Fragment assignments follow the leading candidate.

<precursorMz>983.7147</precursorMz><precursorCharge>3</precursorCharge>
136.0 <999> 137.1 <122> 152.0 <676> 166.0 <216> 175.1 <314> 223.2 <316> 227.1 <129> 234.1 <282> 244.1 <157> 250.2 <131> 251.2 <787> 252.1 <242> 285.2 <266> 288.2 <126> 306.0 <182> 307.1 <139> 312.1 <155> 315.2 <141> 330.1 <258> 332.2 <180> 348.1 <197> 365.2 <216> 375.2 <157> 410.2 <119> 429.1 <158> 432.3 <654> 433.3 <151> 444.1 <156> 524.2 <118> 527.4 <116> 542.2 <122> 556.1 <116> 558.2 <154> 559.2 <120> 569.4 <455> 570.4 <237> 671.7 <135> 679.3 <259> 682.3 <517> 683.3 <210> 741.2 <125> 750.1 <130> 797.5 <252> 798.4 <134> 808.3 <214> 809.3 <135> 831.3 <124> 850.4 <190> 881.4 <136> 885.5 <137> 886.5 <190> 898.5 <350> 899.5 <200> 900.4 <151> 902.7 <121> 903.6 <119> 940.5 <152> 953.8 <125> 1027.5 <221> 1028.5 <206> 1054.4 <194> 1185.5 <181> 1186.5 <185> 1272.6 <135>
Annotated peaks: 175.1 (y1 +R), 288.2 (y2 +L), 375.2 (y3 +S), 432.3 (y4 +G), 569.4 (y5 +H), 285.2 (y5²⁺), 682.3 (y6 +L), 797.5 (y7 +D), 898.5 (y8 +T), 1027.5 (y9 +E), 1185.5 (y11 +GT), 1272.6 (y12 +S), 251.2 (b2 +LH), 365.2 (b3 +N), 679.3 (b6 +ENA), 808.3 (b7 +E), 1054.4 (b9 +MD), 223.2 (a2), 433.3 (y4 M+1), 683.3 (y6 M+1), 798.4 (y7 M+1), 809.3 (b7 M+1), 899.5 (y8 M+1)
Suggested sequence: LHNENAEMDSDSS(+79.97)S(+79.97)SGTETDLHGSLR
P(correct): 25%
Other contenders: LHNENAEMDSDS(+79.97)SS(+79.97)SGTETDLHGSLR (25%); LHNENAEMDSDS(+79.97)S(+79.97)SSGTETDLHGSLR (15%); LHNENAEMDS(+79.97)DSSS(+79.97)SGTETDLHGSLR (5%)
Neutral mass: 2948.122 Da

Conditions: Biological source: Mus musculus. The instrument in this experiment was Orbitrap Fusion Lumos. Expect fragment mass errors of up to 0.5 m/z.